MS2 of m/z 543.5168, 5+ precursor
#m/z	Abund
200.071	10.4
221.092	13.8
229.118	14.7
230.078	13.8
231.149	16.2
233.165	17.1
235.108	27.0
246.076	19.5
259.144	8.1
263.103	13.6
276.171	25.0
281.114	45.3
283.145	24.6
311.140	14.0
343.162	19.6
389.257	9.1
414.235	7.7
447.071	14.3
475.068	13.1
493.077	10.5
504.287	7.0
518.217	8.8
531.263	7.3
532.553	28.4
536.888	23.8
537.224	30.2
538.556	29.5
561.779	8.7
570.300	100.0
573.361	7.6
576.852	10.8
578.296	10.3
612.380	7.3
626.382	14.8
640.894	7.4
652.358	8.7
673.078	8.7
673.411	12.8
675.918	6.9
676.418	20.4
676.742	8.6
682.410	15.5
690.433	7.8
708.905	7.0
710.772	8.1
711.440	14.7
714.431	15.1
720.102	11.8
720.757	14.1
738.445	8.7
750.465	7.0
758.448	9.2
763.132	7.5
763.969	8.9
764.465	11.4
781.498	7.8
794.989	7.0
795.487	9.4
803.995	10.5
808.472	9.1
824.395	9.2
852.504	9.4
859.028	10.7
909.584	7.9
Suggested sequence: FKIDNVKKARVQVVAGKKYFIDF (prob. 0.90)
Modified residues: none | Precursor mass error: -0.1 ppm | Intensity explained: 16% | Cleavages seen: 6 of 22 | Organism: Homo sapiens
Identified fragments:
ion	m/z
y2	281.114
b2	276.171
b3	389.257
b4	504.287
b12^2	714.431
b13^2	763.969
y2-H2O	263.103
b2-NH3	259.144
b7-H2O^2	414.235
b13^2 13C	764.465

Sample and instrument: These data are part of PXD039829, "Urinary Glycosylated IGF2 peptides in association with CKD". Origin (species): Homo sapiens. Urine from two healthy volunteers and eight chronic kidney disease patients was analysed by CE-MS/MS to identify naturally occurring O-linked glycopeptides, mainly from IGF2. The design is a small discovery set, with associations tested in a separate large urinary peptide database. Digestion: none; peptides measured without protease treatment.